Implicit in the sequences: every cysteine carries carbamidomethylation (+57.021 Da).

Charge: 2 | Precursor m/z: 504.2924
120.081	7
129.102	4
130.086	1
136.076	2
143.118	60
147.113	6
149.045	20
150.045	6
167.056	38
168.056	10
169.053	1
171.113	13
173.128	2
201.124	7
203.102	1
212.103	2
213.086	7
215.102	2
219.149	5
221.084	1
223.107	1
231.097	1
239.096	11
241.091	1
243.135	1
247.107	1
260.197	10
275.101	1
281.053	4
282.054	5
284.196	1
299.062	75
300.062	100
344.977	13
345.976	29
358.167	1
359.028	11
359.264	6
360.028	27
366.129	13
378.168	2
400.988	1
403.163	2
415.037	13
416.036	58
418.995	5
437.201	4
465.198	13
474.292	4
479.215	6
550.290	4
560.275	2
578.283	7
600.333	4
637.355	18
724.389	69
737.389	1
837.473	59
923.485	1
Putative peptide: GIISYDVLK
Posterior probability: 0.99
Not ruled out: none
Precursor mass error: +0.3 ppm | Intensity explained: 37% | Cleavages seen: 7 of 8 | Organism: Trichoplusia ni | Neutral mass: 1006.570 Da | Order not shown by the fragments: G1-I2
Fragment matches: {"724.389": "y6", "143.118": "a2", "837.473": "y7", "637.355": "y5", "171.113": "b2", "366.129": "internal SYD", "465.198": "internal SYDV", "260.197": "y2", "479.215": "internal ISYD", "147.113": "y1", "359.264": "y3", "474.292": "y4", "129.102": "y1-H2O", "378.168": "internal YDV", "136.076": "imm Y", "284.196": "b3", "130.086": "y1-NH3"}

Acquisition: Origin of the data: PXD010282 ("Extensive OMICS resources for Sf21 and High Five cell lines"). The study covers Spodoptera frugiperda and Trichoplusia ni. Proteins were subjected to digestion with trypsin. Note that fragments of known charge are reported as if singly charged.